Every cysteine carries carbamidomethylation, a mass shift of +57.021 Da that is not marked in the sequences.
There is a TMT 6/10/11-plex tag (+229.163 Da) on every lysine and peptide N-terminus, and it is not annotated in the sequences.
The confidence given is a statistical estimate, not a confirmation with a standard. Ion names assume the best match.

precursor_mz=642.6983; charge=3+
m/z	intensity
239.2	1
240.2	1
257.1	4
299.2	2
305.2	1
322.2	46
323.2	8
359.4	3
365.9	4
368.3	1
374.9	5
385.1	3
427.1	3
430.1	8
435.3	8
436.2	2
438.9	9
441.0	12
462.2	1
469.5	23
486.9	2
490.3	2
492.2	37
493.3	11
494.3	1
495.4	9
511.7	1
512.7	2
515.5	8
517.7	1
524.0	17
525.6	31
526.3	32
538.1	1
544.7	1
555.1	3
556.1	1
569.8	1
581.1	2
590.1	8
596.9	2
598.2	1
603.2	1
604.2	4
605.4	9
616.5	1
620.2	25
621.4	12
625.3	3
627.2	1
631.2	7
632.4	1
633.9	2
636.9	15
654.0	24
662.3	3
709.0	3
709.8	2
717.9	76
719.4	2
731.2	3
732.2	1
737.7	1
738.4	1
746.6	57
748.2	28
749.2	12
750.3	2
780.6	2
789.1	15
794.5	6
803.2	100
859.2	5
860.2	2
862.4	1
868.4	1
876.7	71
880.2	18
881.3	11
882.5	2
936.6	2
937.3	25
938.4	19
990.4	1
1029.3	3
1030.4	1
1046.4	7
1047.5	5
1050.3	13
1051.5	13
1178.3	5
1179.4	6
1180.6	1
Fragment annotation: 322.2 is y2 +FR, 435.3 is y3 +I, 492.2 is y4 +G, 620.2 is y5 +Q, 748.2 is y6 +Q, 438.9 is y7^2+ +Q, 495.4 is y8^2+ +L, 1046.4 is y9 +G, 524.0 is y9^2+, 605.4 is y10^2+ +Y, 604.2 is b3 +FIN, 880.2 is b5 +LY, 937.3 is b6 +G, 469.5 is b6^2+, 1050.3 is b7 +L, 525.6 is b7^2+, 654.0 is b9^2+ +QQ, 717.9 is b10^2+ +Q, 746.6 is b11^2+ +G, 803.2 is b12^2+ +I, 876.7 is b13^2+ +F, 709.0 is b10-18^2+, 636.9 is p-18^3+, 436.2 is y3 iso1, 493.3 is y4 iso1, 621.4 is y5 iso1, 749.2 is y6 iso1, 881.3 is b5 iso1, 938.4 is b6 iso1, 1047.5 is y9 iso1
Match: FINLYGLQQQGIFR [99%]
PTMs: only the fixed ones | Calculated monoisotopic mass: 1925.0726 Da | Share of listed intensity explained: 76% | Backbone bonds with an ion: 11 of 13 | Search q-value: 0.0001 | Species: Mus musculus | Order taken from the database: F1-N3

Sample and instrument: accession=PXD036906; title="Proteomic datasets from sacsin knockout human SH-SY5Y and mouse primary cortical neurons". The material is from Mus musculus. The proteins underwent trypsin digestion. Note that fragmentation was by CID. Fragment tolerance: 0.5 m/z.